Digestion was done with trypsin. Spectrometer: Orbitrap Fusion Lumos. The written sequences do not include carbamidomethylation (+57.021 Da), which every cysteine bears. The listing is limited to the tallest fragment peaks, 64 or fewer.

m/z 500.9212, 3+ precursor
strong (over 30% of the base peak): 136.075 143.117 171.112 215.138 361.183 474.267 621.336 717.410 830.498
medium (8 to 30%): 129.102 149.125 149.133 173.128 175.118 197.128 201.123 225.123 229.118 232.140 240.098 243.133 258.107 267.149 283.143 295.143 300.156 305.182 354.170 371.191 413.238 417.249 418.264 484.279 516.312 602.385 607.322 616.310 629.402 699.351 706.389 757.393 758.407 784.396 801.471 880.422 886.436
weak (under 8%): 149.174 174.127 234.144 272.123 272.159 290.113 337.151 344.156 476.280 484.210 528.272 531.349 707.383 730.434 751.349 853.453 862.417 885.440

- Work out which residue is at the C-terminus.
  Arginine, i.e. R.

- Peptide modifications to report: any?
  No reportable modification.

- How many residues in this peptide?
  13 amino acid residues.

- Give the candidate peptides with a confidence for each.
  GKGEMLTYFLEGR
Conf.: near certain, 99%

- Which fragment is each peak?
  136.08 imm(Y), 474.27 y4, 621.34 y5, 361.18 y3, 784.40 y6, 232.14 y2, 699.35 b7-H2O, 175.12 y1, 300.16 internal LEG, 880.42 b8, 616.31 b6, 862.42 b8-H2O, 885.44 y7, 344.16 y3-NH3

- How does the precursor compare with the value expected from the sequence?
  Computed m/z 500.9220, giving -1.6 ppm error.

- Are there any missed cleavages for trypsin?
  1, on the C-terminal side of K2.

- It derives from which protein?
  Adenylate cyclase type 1 (ADCY1, Q08828), residues 1045 to 1057.